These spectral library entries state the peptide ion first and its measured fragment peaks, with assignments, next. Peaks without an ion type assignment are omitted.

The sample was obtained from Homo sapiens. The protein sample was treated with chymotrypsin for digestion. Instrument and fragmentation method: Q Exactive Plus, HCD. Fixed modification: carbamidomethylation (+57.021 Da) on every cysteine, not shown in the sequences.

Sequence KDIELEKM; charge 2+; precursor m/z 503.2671
102.055 | 78 [immonium E]
104.053 | 48 [immonium M]
150.058 | 88 [y1+]
226.118 | 40 [b2-H2O+]
227.103 | 23 [b2-NH3+]
244.129 | 69 [b2+]
261.127 | 22 [y2-NH3+]
278.153 | 100 [y2+]
357.214 | 30 [b3+]
358.162 | 44 [int. DIE]
407.196 | 29 [y3+]
468.244 | 26 [b4-H2O+]
469.232 | 29 [b4-NH3+]
486.254 | 41 [b4+]
494.757 | 65 [prec-NH3++]
520.280 | 23 [y4+]
599.339 | 41 [b5+]
649.321 | 36 [y5+]
710.370 | 23 [b6-H2O+]
728.385 | 71 [b6+]
762.405 | 40 [y6+]
877.431 | 65 [y7+]
Posterior probability: 99%